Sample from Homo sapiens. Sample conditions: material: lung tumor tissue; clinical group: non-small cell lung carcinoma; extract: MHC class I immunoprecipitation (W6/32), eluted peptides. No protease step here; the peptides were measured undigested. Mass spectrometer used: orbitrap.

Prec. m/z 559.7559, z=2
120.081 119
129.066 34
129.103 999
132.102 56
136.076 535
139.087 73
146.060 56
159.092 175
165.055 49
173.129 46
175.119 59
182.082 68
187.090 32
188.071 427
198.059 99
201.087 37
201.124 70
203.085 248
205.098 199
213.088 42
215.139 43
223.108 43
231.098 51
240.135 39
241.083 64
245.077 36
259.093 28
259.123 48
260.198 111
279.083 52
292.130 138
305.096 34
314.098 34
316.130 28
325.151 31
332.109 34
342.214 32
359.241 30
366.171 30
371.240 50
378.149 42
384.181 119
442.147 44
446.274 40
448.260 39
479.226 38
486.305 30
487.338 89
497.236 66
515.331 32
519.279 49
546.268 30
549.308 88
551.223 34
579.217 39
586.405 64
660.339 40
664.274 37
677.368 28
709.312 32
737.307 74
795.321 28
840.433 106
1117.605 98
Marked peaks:
- y1, 132.102
- imm. Y, 136.076
- y2, 260.198
- b2, 279.083
- b3-CH4SO, 378.149
- b3, 442.147
- y4, 448.260
- y5, 549.308
- y6-NH3, 660.339
- b6-CH4SO, 664.274
- y6, 677.368
- b7-CH4SO, 795.321
- y7, 840.433
Candidate sequences: {"M(+15.99)MYQTGMKI": "70%", "MM(+15.99)YQTGMKI": "30%"}